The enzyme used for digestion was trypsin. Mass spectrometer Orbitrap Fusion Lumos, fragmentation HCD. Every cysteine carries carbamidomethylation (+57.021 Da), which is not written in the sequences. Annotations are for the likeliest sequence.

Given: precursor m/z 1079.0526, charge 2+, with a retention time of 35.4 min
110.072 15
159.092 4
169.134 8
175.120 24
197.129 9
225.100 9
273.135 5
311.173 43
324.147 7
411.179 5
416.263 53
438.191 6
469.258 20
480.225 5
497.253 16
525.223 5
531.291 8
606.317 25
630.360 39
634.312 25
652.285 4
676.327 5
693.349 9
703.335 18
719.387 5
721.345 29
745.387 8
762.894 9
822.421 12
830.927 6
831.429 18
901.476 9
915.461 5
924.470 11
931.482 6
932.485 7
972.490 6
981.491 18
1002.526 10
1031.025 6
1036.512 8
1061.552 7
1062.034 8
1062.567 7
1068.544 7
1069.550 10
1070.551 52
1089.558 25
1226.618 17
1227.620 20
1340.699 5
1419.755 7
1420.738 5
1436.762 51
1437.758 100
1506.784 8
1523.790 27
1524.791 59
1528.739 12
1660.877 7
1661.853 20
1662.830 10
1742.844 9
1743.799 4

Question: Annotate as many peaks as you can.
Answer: 175.120 -> y1 +R | 416.263 -> y3 +LQ | 531.291 -> y4 +D | 630.360 -> y5 +V | 745.387 -> y6 +D | 901.476 -> y8 +GV | 1002.526 -> y9 +T | 1089.558 -> y10 +S | 1226.618 -> y11 +H | 1436.762 -> y13 +PL | 1523.790 -> y14 +S | 830.927 -> y15++ +H | 197.129 -> b2 +PV | 311.173 -> b3 +N | 497.253 -> b4 +W | 634.312 -> b5 +H | 721.345 -> b6 +S | 931.482 -> b8 +PL | 1068.544 -> b9 +H | 822.421 -> y15-NH3++ | 915.461 -> y16-NH3++ | 480.225 -> b4-NH3 | 703.335 -> b6-H2O | 169.134 -> a2 | 469.258 -> a4 | 606.317 -> a5 | 693.349 -> a6 | 225.100 -> int HS | 324.147 -> int WH | 411.179 -> int WHS | 438.191 -> int NWH | 525.223 -> int NWHS | 110.072 -> imm. H | 159.092 -> imm. W | 1227.620 -> y11 iso1

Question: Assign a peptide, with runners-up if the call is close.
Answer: PVNWHSPLHSTGVDVDLQR
P(correct): 99%